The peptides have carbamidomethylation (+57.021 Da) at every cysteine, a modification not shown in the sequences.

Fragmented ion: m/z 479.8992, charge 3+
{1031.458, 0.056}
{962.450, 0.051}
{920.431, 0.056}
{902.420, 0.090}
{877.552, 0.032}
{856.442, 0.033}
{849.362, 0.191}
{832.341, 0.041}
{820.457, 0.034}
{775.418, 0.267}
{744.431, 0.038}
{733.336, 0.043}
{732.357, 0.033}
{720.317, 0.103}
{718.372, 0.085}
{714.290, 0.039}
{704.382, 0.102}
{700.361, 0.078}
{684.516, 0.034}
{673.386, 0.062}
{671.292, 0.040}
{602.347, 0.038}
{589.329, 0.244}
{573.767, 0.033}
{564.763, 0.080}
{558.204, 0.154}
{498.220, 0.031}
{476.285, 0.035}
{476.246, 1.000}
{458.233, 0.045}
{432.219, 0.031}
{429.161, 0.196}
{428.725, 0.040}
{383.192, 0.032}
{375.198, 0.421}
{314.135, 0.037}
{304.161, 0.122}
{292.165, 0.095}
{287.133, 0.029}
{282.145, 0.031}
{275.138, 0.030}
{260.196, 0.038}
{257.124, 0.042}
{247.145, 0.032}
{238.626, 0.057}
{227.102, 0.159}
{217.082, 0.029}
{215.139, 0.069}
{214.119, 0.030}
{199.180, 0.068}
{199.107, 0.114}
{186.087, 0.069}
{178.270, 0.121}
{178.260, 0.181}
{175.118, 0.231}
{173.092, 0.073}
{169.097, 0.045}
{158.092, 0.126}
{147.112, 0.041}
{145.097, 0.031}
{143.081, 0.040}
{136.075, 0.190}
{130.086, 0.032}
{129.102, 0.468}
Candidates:
#1 YKPESDELTAER, probability 90%
#2 KYPESDELTAER, probability 5%
The peaks leave doubt about the order of one residue pair.
Mods: none; Calculated monoisotopic mass: 1436.6783 Da; Precursor error: -1.8 ppm; Share of listed intensity explained: 67%; Cleavages seen: 8 of 11; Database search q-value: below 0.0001; Order taken from the database: Y1-K2, P3-E4, S5-D6
Assigned peaks, taking the likeliest candidate: imm(Y) 136.075 | int TA-CO 145.097 | y1-NH3 158.092 | int TA 173.092 | y1 175.118 | int PE-CO 199.107 | int LT 215.139 | int ES 217.082 | int PE 227.102 | y4++ 238.626 | b2-NH3 275.138 | y2-NH3 287.133 | b2 292.165 | y2 304.161 | int PES 314.135 | y3 375.198 | int PESD 429.161 | y4-H2O 458.233 | y4 476.246 | int PESDE 558.204 | y10-H2O++ 564.763 | y10++ 573.767 | y5 589.329 | int PESDEL 671.292 | y6-H2O 700.361 | y6 718.372 | b6 720.317 | b7-NH3 832.341 | b7 849.362 | y8-H2O 902.420 | y8 920.431 | b8 962.450 | y9-H2O 1031.458

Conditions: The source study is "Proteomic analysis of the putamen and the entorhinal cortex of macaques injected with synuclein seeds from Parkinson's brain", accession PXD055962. The sample: organism: Papio (baboon). Enzyme: trypsin. The measurements used Orbitrap Fusion Lumos as the mass spectrometer and HCD for fragmentation.